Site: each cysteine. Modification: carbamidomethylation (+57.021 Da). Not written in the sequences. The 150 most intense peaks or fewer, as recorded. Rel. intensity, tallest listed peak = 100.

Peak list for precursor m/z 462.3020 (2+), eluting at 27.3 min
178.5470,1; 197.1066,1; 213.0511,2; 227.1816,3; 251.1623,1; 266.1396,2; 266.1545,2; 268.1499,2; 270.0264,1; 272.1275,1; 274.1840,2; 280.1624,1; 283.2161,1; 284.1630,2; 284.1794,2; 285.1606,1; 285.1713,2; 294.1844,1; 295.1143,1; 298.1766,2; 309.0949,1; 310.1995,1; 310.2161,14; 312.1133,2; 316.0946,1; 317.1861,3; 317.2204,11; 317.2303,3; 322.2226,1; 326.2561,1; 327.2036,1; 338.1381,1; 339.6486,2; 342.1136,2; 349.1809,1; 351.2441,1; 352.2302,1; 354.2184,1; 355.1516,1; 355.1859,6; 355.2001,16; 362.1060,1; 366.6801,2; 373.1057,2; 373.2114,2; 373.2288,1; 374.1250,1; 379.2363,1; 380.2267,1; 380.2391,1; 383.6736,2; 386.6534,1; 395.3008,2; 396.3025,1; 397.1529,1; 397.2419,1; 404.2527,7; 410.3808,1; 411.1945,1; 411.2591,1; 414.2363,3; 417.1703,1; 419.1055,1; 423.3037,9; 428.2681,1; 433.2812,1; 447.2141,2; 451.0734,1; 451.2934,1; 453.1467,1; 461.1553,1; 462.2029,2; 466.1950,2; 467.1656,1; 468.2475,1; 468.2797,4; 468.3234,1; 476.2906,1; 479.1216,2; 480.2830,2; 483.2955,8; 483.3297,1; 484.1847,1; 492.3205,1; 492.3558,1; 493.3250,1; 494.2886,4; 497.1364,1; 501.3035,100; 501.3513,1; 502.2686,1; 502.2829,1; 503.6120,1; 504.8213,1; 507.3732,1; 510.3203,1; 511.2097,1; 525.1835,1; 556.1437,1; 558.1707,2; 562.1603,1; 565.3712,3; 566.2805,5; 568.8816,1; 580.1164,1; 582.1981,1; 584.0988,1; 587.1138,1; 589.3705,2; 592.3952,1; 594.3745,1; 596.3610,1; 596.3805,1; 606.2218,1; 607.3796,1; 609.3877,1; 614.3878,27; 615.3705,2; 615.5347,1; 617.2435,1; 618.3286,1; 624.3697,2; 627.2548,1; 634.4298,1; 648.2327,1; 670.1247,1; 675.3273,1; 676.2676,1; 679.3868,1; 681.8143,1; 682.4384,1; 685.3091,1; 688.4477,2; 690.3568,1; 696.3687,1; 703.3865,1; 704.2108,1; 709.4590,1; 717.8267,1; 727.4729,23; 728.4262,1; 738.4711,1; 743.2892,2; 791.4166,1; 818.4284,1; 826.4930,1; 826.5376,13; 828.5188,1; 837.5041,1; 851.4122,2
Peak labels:
int PSV: 284.1630
int IPS: 298.1766
b3+: 310.2161
y3+: 317.2204
int PSVA: 355.2001
a4+: 395.3008
a4+ 13C: 396.3025
y4+: 404.2527
int IIPS: 411.2591
b4+: 423.3037
y5-H2O+: 483.2955
y5+: 501.3035
b6-H2O+: 589.3705
y6-H2O+: 596.3805
b6+: 607.3796
y6+: 614.3878
b7-H2O+: 688.4477
y7-H2O+: 709.4590
y7+: 727.4729
y8+: 826.5376
Likeliest peptide: PVIIPSVAK
Estimated probability: 0.99
Mass error: +4.6 ppm
Cleavages seen: 6 of 8
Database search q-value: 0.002
Peptide ends: one end was not made by the enzyme

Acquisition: The digest was prepared with trypsin. Data acquired on timsTOF Pro.